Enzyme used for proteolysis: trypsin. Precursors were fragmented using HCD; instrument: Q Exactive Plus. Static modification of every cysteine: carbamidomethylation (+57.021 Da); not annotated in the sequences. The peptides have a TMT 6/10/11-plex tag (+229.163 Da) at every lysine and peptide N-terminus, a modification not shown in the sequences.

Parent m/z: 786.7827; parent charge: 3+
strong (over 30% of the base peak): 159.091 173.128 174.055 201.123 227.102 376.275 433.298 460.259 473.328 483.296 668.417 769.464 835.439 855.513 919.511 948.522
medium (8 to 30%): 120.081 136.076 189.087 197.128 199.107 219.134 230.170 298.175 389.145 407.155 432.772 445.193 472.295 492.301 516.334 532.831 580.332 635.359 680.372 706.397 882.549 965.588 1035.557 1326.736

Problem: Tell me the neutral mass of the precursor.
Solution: Result 2357.326 Da; calc: (m/z − 1.00728) × 3.

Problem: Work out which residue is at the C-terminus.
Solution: Residue: lysine (K).

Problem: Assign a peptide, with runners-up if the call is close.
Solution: ELPVTITVEDLPELM(ox)GK
How sure: 99%

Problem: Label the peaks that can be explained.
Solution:
| m/z | ion |
|---|---|
| 230.170 | intact tag |
| 298.175 | int. PVT |
| 376.275 | y1+ |
| 433.298 | y2+ |
| 445.193 | int. TVED |
| 460.259 | y6++ |
| 472.295 | b2+ |
| 516.334 | y3-CH4SO+ |
| 580.332 | y3+ |
| 668.417 | b4+ |
| 769.464 | b5+ |
| 855.513 | y6-CH4SO+ |
| 882.549 | b6+ |
| 919.511 | y6+ |
| 965.588 | b7-H2O+ |
| 1326.736 | b10+ |

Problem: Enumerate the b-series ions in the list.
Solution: b2, b4, b5, b6 and b10.

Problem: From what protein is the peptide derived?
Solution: endopeptidase La (E8L03_15900, A0ABX6NI45), residues 460 to 476; the same sequence is also encoded elsewhere (other genes: 1).

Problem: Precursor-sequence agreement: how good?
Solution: Calculated m/z 786.7796 implies an error of +4.0 ppm.

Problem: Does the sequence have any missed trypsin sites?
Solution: The peptide contains none.